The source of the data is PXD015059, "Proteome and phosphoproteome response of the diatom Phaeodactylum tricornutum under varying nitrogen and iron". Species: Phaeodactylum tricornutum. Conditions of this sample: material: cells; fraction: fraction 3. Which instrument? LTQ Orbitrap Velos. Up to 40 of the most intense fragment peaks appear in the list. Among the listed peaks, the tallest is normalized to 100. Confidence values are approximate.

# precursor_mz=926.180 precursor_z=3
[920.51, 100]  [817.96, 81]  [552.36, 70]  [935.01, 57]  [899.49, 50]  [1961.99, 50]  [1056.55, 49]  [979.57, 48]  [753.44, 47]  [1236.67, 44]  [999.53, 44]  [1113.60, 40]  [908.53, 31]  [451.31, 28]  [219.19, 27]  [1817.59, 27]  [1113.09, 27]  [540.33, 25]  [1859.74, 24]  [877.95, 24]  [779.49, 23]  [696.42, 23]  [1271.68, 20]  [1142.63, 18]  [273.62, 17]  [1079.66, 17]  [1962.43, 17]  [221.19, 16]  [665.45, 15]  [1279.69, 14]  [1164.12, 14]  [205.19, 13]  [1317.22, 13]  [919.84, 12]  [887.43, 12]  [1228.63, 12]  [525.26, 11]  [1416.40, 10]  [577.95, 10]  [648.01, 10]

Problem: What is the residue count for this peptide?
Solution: It contains 17 residues.

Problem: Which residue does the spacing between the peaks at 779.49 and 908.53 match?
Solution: The residue mass of glutamate (E) is 129.04, which matches the gap of 129.04.

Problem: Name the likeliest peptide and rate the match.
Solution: [iTRAQ8plex]-K[iTRAQ8plex]GSPTPTLDEYAENITK[iTRAQ8plex]
Estimated confidence: near certain, 99%

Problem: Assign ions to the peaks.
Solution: 451.31 = y(1); 540.33 = b(5)++; 552.36 = y(2); 665.45 = y(3); 753.44 = b(9)++; 779.49 = y(4); 817.96 = b(10)++; 899.49 = b(11)++; 908.53 = y(5); 920.51 = parent-NH3+++; 935.01 = b(12)++; 979.57 = y(6); 999.53 = b(13)++; 1056.55 = b(14)++; 1079.66 = b(5); 1113.09 = b(15)++; 1113.60 = b(15)++ isotope; 1142.63 = y(7); 1271.68 = y(8)

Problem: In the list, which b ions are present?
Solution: b5, b9, b10, b11, b12, b13, b14 and b15.